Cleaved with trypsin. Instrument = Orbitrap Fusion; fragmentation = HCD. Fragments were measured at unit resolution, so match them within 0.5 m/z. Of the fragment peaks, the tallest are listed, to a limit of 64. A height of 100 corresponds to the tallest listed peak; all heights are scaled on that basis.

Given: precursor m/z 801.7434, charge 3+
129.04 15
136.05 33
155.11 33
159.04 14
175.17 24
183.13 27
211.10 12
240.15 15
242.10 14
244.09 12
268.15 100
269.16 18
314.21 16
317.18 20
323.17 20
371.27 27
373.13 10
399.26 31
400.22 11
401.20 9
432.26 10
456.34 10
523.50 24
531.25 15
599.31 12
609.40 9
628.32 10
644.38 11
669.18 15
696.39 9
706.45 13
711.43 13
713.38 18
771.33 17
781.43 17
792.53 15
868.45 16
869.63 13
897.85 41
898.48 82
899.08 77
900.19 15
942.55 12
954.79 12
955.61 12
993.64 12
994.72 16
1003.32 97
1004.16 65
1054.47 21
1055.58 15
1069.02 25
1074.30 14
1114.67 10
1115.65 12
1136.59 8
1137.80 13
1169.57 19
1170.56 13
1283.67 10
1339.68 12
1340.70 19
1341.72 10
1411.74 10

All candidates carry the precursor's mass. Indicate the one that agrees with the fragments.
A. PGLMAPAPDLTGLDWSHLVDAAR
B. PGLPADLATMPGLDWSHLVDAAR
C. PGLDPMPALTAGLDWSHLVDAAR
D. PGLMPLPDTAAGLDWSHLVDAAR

Candidate D: PGLMPLPDTAAGLDWSHLVDAAR. Series b and y, matched ions: 18 for A, 16 for B, 17 for C and 23 for D.

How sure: firm, 99%
Peak annotations: 268.15 -> b3 | 1003.32 -> y19^2+ | 897.85 -> y17^2+ | 155.11 -> b2 | 399.26 -> b4 | 1069.02 -> y20^2+ | 175.17 -> y1 | 1054.47 -> y9 | 317.18 -> y3 | 1169.57 -> y10 | 781.43 -> y7 | 868.45 -> y8 | 531.25 -> y5 | 240.15 -> a3 | 669.18 -> y19^3+ | 1055.58 -> y9 M+1 | 159.04 -> immonium W | 706.45 -> b7 | 1170.56 -> y10 M+1 | 954.79 -> y18^2+ | 599.31 -> y17^3+ | 1339.68 -> y12 | 993.64 -> b10 | 400.22 -> b4 M+1 | 644.38 -> y6 | 432.26 -> y4 | 609.40 -> b6